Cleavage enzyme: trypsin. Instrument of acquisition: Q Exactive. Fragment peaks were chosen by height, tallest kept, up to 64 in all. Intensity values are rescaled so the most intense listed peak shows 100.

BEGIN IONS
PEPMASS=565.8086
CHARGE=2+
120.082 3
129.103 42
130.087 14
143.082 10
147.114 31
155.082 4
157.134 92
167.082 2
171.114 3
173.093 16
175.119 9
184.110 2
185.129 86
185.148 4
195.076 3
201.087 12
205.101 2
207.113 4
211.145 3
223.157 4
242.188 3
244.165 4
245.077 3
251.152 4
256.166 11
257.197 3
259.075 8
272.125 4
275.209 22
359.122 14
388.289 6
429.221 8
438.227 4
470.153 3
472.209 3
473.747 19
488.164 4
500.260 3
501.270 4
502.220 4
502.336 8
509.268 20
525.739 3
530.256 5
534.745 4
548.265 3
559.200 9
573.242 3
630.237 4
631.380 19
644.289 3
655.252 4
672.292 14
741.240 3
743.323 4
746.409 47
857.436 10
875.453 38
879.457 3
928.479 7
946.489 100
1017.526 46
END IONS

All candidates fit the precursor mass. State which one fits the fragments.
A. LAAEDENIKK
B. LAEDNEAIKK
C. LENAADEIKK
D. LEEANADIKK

Choose A, LAAEDENIKK. Matched b and y ions: 15 for A, 10 for B, 6 for C and 6 for D.

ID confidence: firm, 99%
Identified fragments: 129.103 is y1-H2O, 130.087 is y1-NH3, 143.082 is int AA, 147.114 is y1, 157.134 is a2, 173.093 is int AE-CO, 185.129 is b2, 201.087 is int AE, 242.188 is int IK, 245.077 is int ED, 256.166 is b3, 257.197 is y2-H2O, 272.125 is int AAE, 275.209 is y2, 359.122 is int DEN, 388.289 is y3, 429.221 is y7-H2O(2+), 438.227 is y7(2+), 472.209 is int DENI, 473.747 is y8(2+), 488.164 is int EDEN, 500.260 is y9-H2O(2+), 502.336 is y4, 509.268 is y9(2+), 631.380 is y5, 743.323 is b7, 746.409 is y6, 857.436 is y7-H2O, 875.453 is y7, 928.479 is y8-H2O, 946.489 is y8, 1017.526 is y9